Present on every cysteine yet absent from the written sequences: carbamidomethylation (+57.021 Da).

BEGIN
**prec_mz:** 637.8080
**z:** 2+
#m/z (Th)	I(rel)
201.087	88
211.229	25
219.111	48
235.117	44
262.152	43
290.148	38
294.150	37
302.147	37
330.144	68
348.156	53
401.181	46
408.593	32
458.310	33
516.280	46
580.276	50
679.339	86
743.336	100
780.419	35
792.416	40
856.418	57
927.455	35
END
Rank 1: EAFALYGSAAM[Oxidation]K (99%)
PTMs: oxidation on M11
Elemental formula: C57H87N13O18S
Monoisotopic mass: 1273.6013 Da
Precursor mass error: +0.1 ppm
Share of listed intensity explained: 72%
Backbone bonds with an ion: 6 of 11
Precursor neutral mass: 1273.601 Da
Order not fixed by the main ion series: E1-A2, G7-A10, M11-K12
Fragment annotation:
201.09: b2
219.11: int. AF
290.15: int. AFA
294.15: y2
330.14: b3-H2O
348.16: b3
401.18: b4-H2O
516.28: y6-CH4SO
580.28: y6
679.34: y7-CH4SO
743.34: y7
856.42: y8
927.46: y9

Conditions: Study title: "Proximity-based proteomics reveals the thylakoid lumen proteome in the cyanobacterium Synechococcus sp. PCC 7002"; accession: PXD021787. The study's record names Synechococcus sp. and Picosynechococcus sp. PCC 7002. APEX2 proximity labelling was used to map the thylakoid lumen proteome of the cyanobacterium Synechococcus sp. PCC 7002. Biotinylated proteins from cells expressing lumen-targeted PsbU-APEX2 were compared with those from cells expressing cytoplasmic GFP-APEX2 (two independent samples each) by label-free proteomics. Proteolytic enzyme: trypsin. Which instrument? Q Exactive HF-X. Fragment m/z values are singly charged equivalents where a charge could be assigned, and as recorded otherwise.